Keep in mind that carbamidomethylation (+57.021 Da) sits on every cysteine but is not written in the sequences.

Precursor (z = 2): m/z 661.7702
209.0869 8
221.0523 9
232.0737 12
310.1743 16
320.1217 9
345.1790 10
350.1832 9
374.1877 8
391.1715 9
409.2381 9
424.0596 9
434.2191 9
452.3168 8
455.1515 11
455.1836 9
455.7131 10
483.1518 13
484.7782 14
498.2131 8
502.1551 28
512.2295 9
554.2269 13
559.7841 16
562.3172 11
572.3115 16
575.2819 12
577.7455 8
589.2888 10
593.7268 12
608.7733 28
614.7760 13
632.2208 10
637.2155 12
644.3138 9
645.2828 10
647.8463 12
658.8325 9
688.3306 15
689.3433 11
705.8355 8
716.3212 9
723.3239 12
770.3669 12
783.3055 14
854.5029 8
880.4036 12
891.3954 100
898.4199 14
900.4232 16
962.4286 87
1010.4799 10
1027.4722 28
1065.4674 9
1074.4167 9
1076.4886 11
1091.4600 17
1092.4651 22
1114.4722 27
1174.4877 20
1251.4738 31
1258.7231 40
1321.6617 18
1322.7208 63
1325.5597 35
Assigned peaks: y2 310.17; y3 409.24; y4 572.31; y7 891.40; y8 962.43; y9 1091.46; y10 1251.47; b2 232.07; y6-CH4SO 770.37; y8-CH4SO 898.42; y9-CH4SO 1027.47; internal GM[Oxidation]DY 483.15; y9 iso1 1092.47
Best match: ACEAGM[Oxidation]DYVYK
ID confidence: near certain, 99%
PTMs: oxidation on M6
Error: -4.6 ppm
Explained intensity: 35%
Backbone bonds with an ion: 7 of 10
Order not shown by the fragments: G5-D7, Y10-K11

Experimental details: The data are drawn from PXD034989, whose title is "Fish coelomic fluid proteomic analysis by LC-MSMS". Enzymatic digestion was performed using trypsin. The measurements were made on timsTOF Pro.